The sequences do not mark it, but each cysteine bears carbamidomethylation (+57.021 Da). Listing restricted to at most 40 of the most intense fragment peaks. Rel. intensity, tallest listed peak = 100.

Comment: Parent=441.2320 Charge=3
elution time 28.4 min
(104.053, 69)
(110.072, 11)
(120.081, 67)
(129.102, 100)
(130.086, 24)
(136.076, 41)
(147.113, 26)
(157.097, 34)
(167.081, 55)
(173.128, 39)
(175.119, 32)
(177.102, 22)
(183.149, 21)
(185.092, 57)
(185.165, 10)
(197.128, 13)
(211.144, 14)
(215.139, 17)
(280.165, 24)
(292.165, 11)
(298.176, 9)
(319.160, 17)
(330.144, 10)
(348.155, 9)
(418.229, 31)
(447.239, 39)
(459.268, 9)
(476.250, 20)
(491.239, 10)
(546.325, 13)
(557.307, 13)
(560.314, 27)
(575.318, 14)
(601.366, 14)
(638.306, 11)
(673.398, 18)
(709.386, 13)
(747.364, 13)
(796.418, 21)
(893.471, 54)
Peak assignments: 104.053 (imm. M) | 129.102 (y1-18) | 130.086 (y1-17) | 136.076 (imm. Y) | 147.113 (y1) | 280.165 (internal PSL-18) | 298.176 (internal PSL) | 319.160 (y3) | 330.144 (internal PSY-18) | 348.155 (internal PSY) | 418.229 (y4) | 447.239 (y8^2) | 476.250 (internal PSYK) | 546.325 (y5) | 575.318 (internal PSYKV) | 709.386 (y6) | 796.418 (y7) | 893.471 (y8)
Putative peptide: MPSLPSYKVGDK
ID confidence: near certain, 99%
Modified residues: none | Elemental formula: C59H96N14O18S | Precursor error: -0.5 ppm | Protein match: Transketolase (TKT, P29401) | Residues whose order the peaks leave open: M1-L4, G10-D11

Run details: Origin (species): Homo sapiens. For digestion, trypsin was used. Fragmented by HCD.